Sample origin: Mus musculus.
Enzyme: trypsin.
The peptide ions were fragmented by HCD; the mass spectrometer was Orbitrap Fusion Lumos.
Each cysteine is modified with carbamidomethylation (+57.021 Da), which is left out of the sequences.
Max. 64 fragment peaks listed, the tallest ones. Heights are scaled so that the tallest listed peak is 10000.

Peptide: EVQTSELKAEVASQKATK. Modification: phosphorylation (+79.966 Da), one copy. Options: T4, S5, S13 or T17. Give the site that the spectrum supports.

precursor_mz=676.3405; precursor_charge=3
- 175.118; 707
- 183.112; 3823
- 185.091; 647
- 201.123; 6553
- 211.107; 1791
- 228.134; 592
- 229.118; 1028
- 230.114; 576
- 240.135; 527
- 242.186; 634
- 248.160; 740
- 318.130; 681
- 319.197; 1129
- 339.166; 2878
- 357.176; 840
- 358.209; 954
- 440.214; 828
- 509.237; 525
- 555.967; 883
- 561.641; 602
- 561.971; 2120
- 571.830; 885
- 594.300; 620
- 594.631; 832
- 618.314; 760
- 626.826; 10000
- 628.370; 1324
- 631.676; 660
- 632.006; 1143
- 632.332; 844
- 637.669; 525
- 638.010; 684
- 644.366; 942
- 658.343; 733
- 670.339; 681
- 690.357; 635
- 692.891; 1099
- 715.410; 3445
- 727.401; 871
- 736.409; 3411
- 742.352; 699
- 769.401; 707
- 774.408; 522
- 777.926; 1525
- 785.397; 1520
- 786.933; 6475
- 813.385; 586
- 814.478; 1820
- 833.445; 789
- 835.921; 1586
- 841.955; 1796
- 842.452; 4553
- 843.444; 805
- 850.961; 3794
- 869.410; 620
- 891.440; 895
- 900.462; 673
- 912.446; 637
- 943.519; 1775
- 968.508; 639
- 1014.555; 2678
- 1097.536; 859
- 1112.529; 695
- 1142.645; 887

The modification is assigned to S13: EVQTSELKAEVAS(ph)QKATK. y2 at 248.160 and y3 at 319.197 will fit S13 but will not fit T17. Judged by y6 at 742.352, y8 at 912.446 and y10 at 1112.529, the fit is to S13 and not to S5. Modification at S13 explains y6 at 742.352, y14 2+ at 785.397 and y10 at 1112.529; modification at T4 does not.

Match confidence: 95%
Identified fragments: a2 (201.123), y15-H3PO4 2+ (786.933), y16-H3PO4 2+ (850.961), y7-H3PO4 (715.410), y14-H3PO4 2+ (736.409), b3-H2O (339.166), y10-H3PO4 (1014.555), y8-H3PO4 (814.478), b2-H2O (211.107), y9-H3PO4 (943.519), y15 2+ (835.921), y14 2+ (785.397), y12-H3PO4 2+ (628.370), y3 (319.197), y13-H3PO4 2+ (692.891), b2 (229.118), y7-H3PO4 2+ (358.209), y6-H3PO4 (644.366), y16-NH3 2+ (891.440), y11-H3PO4 (1142.645), y11-H3PO4 2+ (571.830), b10-H2O (1097.536), b3 (357.176), b4-H2O (440.214), y2 (248.160), y6 (742.352), y10 (1112.529), TSE internal (318.130), precursor-H2O 3+ (670.339), b9-H2O (968.508), y8 (912.446), LK internal (242.186), VQ internal (228.134), y7 (813.385), QT internal (230.114)